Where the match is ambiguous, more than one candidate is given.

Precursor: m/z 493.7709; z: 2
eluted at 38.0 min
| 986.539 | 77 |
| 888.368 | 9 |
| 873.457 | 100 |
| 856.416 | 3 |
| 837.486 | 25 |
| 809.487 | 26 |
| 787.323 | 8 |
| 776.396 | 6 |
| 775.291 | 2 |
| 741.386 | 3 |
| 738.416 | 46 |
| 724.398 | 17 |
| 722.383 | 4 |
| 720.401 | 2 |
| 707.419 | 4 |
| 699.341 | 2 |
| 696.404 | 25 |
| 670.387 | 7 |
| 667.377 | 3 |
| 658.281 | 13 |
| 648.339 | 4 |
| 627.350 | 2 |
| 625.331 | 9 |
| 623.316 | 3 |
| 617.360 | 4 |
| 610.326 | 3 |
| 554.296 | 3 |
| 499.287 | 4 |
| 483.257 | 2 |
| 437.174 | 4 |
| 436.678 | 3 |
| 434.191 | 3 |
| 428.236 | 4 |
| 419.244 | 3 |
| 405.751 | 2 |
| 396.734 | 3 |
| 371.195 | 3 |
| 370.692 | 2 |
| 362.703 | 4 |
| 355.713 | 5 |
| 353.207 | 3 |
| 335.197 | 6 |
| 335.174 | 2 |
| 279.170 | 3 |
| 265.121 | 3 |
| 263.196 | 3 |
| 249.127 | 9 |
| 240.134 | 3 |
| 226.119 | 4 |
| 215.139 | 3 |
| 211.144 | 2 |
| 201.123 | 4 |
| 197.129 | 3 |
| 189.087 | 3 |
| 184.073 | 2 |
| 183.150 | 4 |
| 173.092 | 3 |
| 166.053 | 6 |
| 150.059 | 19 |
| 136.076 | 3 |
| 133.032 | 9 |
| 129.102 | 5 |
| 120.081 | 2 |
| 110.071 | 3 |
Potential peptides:
1. LPQKEAAVM (0.98)
Backbone bonds with an ion: 6 of 8 | Species: Homo sapiens | Precursor neutral mass: 985.527 Da | Order not fixed by the main ion series: K4-A6
Annotated peaks: 150.059 (y1); 183.150 (a2); 211.144 (b2); 226.119 (internal PQ); 249.127 (y2); 371.195 (internal EAAV); 419.244 (b8++); 483.257 (internal PQKE); 554.296 (internal PQKEA); 625.331 (internal PQKEAA); 648.339 (y6); 667.377 (b6); 720.401 (b7-H2O); 738.416 (b7); 776.396 (y7); 809.487 (a8); 837.486 (b8); 873.457 (y8); 986.539 (parent)

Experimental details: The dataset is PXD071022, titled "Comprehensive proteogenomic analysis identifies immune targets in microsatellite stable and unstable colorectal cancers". In terms of species, the sample is from Homo sapiens. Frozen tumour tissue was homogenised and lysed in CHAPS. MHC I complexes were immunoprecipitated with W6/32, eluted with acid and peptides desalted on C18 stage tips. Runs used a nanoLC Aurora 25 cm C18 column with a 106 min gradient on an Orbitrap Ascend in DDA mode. Conditions of this sample: material: primary tumor tissue (large intestine); clinical group: colorectal adenocarcinoma; extract: HLA class I peptides (W6/32 immunoprecipitation). Undigested sample; no protease applied. Mass spectrometer used: Orbitrap Ascend.